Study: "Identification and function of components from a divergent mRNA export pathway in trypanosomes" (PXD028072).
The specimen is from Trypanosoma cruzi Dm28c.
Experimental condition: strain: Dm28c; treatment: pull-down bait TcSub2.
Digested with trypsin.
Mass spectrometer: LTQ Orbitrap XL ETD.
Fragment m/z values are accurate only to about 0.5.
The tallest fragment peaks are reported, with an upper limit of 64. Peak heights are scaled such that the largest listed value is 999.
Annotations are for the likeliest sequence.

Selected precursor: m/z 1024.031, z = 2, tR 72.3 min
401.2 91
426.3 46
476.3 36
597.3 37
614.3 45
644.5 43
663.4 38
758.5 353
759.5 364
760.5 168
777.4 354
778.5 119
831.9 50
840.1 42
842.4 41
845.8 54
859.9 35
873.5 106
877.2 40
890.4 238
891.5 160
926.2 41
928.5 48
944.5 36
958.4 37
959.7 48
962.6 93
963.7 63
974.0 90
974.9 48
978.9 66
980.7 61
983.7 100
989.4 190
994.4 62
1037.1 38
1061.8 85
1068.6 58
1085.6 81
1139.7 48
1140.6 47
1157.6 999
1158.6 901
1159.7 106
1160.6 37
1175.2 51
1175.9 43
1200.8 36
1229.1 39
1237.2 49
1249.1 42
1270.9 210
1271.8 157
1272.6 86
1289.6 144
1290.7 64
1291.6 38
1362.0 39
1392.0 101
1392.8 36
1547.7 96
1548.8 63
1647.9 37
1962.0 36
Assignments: 644.5 [y5]; 759.5 [y6 +D]; 1157.6 [y10]; 1270.9 [y11 +I]; 1547.7 [y13 +NY]; 401.2 [b3 +(+26)-NLM(ox)]; 614.3 [b5 +VN]; 777.4 [b6 +Y]; 890.4 [b7 +I]; 1139.7 [y10-H2O]; 597.3 [b5-NH3]; 873.5 [b7-NH3]; 760.5 [y6 isotope]; 778.5 [b6 isotope]; 891.5 [b7 isotope]; 1158.6 [y10 isotope]; 1271.8 [y11 isotope]; 1548.8 [y13 isotope]
Leading candidate: (+26)-NLM(ox)VNYIPTTVDEVQLR (probable, 85%)
Modified residues: an acetaldehyde adduct on the N-terminus and oxidation on M3; Monoisotopic mass: 2046.0456 Da; Bonds covered: 7 of 16; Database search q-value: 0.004; Precursor neutral mass: 2046.047 Da; Order not shown by the fragments: N1-M3, P8-V11, E13-R17